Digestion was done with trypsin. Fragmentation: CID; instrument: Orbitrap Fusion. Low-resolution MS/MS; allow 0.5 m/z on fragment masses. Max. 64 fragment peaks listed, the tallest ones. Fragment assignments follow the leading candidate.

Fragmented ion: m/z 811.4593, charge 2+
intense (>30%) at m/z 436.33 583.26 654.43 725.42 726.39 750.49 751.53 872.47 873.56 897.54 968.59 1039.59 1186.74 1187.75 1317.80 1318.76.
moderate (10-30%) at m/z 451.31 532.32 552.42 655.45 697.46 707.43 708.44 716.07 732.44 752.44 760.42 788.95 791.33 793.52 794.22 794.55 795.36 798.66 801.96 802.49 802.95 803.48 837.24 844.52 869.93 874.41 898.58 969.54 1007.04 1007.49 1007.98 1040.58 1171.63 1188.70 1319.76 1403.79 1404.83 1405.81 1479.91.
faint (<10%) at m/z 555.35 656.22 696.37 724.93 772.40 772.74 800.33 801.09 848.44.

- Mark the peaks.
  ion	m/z
y1 +K(+304.21)	451.31
y2 +T	552.42
y4 +PT	750.49
y5 +F	897.54
y6 +A	968.59
y7 +A	1039.59
y8 +F	1186.74
b1 +(+304.21)-M	436.33
b2 +F	583.26
b3 +A	654.43
b4 +A	725.42
b5 +F	872.47
b8 +PTT	1171.63
y4-H2O	732.44
b4-H2O	707.43
a2	555.35
a4	697.46
a5	844.52
precursor-H2O++	802.49
b3 iso1	655.45
y4 iso1	751.53
b5 iso1	873.56
y5 iso1	898.58
y7 iso1	1040.58
y8 iso1	1187.75

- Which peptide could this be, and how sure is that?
  - (+304.21)-MFAAFPTTK(+304.21) | 0.99

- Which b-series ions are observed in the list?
  b1, b2, b3, b4, b5 and b8.

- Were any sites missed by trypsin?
  Zero.

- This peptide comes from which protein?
  Hemoglobin subunit alpha-1/2 (Hba1, P01946), residues 33 to 41 (shared; other genes: 5).

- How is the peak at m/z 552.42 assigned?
  mz=552.42; ion=y2; description=the last 2 residues (TK), charge 1+